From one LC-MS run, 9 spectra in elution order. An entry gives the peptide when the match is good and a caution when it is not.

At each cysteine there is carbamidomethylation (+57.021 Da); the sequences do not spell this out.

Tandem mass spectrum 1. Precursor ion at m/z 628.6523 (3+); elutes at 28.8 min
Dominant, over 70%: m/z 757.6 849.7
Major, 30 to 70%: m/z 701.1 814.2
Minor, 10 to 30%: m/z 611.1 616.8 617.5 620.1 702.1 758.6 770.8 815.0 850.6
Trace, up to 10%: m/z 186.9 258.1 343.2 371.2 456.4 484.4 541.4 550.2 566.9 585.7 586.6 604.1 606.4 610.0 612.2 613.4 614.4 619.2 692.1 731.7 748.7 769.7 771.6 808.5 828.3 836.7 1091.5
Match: GEALIQ(+0.98)TAYGEMKSEKK 95%
Intensity explained: 63%
Protein's organism: Bacillus subtilis
Peaks accounted for: b2 (186.9); b3 (258.1); a4 (343.2); b4 (371.2); a5 (456.4); b5 (484.4); y9-H2O^2 (541.4); y9^2 (550.2); y15^3 (566.9); y10^2 (585.7); b6 (613.4); y5 (619.2); y12^2 (701.1); y13^2 (757.6); y14^2 (814.2); y15^2 (849.7)

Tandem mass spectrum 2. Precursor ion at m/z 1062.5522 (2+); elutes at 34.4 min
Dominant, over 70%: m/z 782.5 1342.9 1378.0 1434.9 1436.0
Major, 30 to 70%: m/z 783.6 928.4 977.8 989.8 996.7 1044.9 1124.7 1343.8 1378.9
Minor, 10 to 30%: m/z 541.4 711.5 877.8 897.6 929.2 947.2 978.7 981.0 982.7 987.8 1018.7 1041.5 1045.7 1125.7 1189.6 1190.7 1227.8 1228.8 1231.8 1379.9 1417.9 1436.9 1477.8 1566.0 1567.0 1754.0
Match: VAVTSTMGPGVKVDSSTFNVK 99%
Intensity explained: 77%
Protein's organism: Bacillus subtilis
Peaks accounted for: b6-H2O (541.4); y7 (782.5); y7 M+1 (783.6); y17^2 (877.8); y8 (897.6); y18^2 (928.4); y19^2 (977.8); b11-H2O (982.7); b20^2 (989.8); y9 (996.7); y10 (1124.7); y10 M+1 (1125.7); b13 (1227.8); b13 M+1 (1228.8); b14 (1342.9); b14 M+1 (1343.8); y13 (1378.0); y13 M+1 (1378.9); y14-NH3 (1417.9); y14 (1434.9); y14 M+1 (1436.0); y15 (1566.0); y15 M+1 (1567.0); y17 (1754.0)

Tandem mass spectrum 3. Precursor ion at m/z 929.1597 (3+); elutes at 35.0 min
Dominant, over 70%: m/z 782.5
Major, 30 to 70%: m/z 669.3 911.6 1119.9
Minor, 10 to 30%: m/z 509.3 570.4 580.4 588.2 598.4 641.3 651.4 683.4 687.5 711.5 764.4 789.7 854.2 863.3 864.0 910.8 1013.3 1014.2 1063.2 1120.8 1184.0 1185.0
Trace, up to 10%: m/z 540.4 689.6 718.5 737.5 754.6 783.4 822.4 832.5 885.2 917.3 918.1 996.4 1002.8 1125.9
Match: GVYVKNVAVTSTMGPGVKVDSSTFNVK via the M+1 peak 40%; GVYVKN(+0.98)VAVTSTMGPGVKVDSSTFNVK 35%; GVYVKNVAVTSTMGPGVKVDSSTFN(+0.98)VK 10%
Protein's organism: Bacillus subtilis
Peaks accounted for, assuming the first: y13^2 (689.6); y7-H2O (764.4); y7 (782.5); y23^3 (789.7); y9 (996.4); y20^2 (1013.3); y22^2 (1119.9); y23^2 (1184.0)

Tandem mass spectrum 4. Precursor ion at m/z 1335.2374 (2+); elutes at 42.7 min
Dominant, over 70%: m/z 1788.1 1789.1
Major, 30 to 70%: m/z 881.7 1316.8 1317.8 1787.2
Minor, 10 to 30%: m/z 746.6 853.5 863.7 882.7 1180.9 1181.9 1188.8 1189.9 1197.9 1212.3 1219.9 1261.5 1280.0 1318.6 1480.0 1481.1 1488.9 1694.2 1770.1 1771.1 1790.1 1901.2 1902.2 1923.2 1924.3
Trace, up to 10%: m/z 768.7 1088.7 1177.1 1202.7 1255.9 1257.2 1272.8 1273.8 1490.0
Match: VGKKLLEIPSDVTVTLNDN(+0.98)NTVAVK via the M+1 peak 80%; VGKKLLEIPSDVTVTLN(+0.98)DNNTVAVK via the M+1 peak 10%
Protein's organism: Bacillus subtilis
Peaks accounted for, assuming the first: y7 (746.6); b7 (768.7); b8-H2O (863.7); b8 (881.7); b8 M+1 (882.7); y10 (1088.7); b22^2 (1177.1); b11 (1180.9); b11 M+1 (1181.9); y11 (1189.9); b12 (1280.0); b14 (1480.0); b14 M+1 (1481.1); y14 (1488.9); y14 M+1 (1490.0); b16 (1694.2); y17-H2O (1770.1); y17-H2O M+1 (1771.1); y17 (1788.1); y17 M+1 (1789.1); y18 (1901.2); y18 M+1 (1902.2); b18 (1923.2)

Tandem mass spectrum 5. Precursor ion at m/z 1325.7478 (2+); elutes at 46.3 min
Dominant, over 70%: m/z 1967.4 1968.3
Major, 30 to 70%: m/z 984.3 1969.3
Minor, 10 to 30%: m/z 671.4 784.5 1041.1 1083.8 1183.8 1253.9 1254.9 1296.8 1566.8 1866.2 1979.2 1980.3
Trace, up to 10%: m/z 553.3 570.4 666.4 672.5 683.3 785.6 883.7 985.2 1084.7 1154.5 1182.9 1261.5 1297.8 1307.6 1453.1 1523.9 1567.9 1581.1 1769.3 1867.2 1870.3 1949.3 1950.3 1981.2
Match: AAAENIIPTSTGAAKAVSLVLPELKGK via the M+1 peak 95%
Intensity explained: 83%
Protein's organism: Bacillus subtilis
Peaks accounted for: b6-NH3 (553.3); b6 (570.4); b7-NH3 (666.4); y6 (671.4); y6 M+1 (672.5); b7 (683.3); y7 (784.5); y7 M+1 (785.6); y8 (883.7); y20^2 (984.3); y21^2 (1041.1); y10 (1083.8); y10 M+1 (1084.7); y23^2 (1154.5); y11 (1182.9); y12 (1253.9); y12 M+1 (1254.9); y14 (1453.1); y15 (1523.9); b17 (1566.8); b17 M+1 (1567.9); y16 (1581.1); y18 (1769.3); b20 (1866.2); b20 M+1 (1867.2); y19 (1870.3); y20-H2O (1949.3); y20 (1967.4); y20 M+1 (1968.3); b21 (1979.2); b21 M+1 (1980.3)

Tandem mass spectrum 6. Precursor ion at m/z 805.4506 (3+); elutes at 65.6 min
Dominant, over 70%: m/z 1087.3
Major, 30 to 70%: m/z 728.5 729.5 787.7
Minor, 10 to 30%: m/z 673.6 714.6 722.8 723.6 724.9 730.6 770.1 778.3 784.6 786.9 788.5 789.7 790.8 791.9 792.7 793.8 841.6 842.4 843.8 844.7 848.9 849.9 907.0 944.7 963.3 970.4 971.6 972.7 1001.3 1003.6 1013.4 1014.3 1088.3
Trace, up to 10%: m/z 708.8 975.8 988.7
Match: LQFTDILGTIKN(+0.98)VEIPVSQLGK 50%; LQFTDILGTIKNVEIPVSQ(+0.98)LGK 25%
Peaks accounted for, assuming the first: b12^2 (673.6); b13^2 (722.8); y7 (728.5); b14^2 (787.7); y15^2 (792.7); y8 (841.6); y16^2 (848.9); y18^2 (963.3); y9 (970.4); b9-H2O (971.6); b9-H2O M+1 (972.7); y20^2 (1087.3)

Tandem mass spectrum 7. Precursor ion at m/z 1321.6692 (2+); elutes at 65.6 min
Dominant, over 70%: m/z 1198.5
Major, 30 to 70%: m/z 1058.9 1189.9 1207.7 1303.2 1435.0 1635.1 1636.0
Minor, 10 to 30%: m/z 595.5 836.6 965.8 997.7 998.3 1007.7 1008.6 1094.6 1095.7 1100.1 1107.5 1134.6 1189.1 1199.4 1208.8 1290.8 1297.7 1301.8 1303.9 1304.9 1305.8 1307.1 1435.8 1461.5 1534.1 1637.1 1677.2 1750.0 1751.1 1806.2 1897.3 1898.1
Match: MDKKELFDTVIN(+0.98)LEEQIGSLYR 40%; MDKKELFDTVINLEEQIGSLYR via the M+1 peak 30%; MDKKELFDTVINLEEQ(+0.98)IGSLYR 20%
Protein's organism: Bacillus subtilis
Peaks accounted for, assuming the first: y5 (595.5); y7 (836.6); y8 (965.8); b8 (1007.7); b8 M+1 (1008.6); y9 (1094.6); y9 M+1 (1095.7); y19^2 (1134.6); y20-H2O^2 or b10-H2O (1189.9); y20^2 (1198.5); y10 or b10 (1207.7); y12 or b12 (1435.8); y14 (1636.0); y14 M+1 (1637.1); y16 (1898.1)

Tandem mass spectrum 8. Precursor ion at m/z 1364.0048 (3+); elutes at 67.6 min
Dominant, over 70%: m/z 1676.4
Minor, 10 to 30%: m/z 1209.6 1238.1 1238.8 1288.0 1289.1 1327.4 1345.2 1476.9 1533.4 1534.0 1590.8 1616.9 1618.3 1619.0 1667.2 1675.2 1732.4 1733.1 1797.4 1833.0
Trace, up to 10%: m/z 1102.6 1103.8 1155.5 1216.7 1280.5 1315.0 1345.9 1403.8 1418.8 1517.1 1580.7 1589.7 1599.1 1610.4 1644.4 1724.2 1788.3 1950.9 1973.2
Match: AVEQAELNGLNDFLTGPN(+0.98)AIAFSTEDVVAPAKVLNDFAK 45%; AVEQAELNGLNDFLTGPNAIAFSTEDVVAPAKVLN(+0.98)DFAK 10%
Peaks accounted for, assuming the first: y10 (1102.6); y23^2 (1209.6); y24^2 or b24^2 (1238.1); y25^2 (1289.1); y26^2 (1345.2); y27^2 (1418.8); y29^2 (1533.4); y30^2 (1589.7); y31^2 (1618.3); y32^2 (1675.2); b35-NH3^2 or b35-H2O^2 (1797.4); y18 (1950.9)

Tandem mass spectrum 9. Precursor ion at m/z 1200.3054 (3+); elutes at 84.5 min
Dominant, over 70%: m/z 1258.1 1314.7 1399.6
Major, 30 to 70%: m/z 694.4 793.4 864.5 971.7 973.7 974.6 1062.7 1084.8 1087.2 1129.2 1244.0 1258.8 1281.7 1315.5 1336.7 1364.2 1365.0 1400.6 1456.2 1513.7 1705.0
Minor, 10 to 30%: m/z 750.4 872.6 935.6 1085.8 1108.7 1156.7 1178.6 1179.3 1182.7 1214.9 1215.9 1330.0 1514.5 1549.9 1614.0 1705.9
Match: KAMLEDIAVLTGGEVITEDLGLDLKSTQ(+0.98)IAQLGR 15%; KAMLEDIAVLTGGEVITEDLGLDLKSTQIAQ(+0.98)LGR 15%; KAMLEDIAVLTGGEVITEDLGLDLKSTQIAQLGR via the M+1 peak 10%
Peaks accounted for, assuming the first: b8 (872.6); b9 (971.7); b10 (1084.8); b10 M+1 (1085.8); y22^2 (1179.3); a12 (1214.9); y24^2 (1258.1); y25^2 (1314.7); y26^2 (1364.2); y27^2 (1399.6); y28^2 (1456.2); y29^2 (1513.7); y15 (1614.0)

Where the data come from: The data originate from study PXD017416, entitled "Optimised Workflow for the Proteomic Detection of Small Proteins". The sample was sourced from Bacillus subtilis subsp. subtilis str. 168. Sample conditions: strain: 168 trp+; material: cells (intracellular proteins); extract: Arg-C digest; method: LTQ Orbitrap Elite, CID. For these spectra the fragmentation method was CID. Fragments were measured at unit resolution, so match them within 0.5 m/z.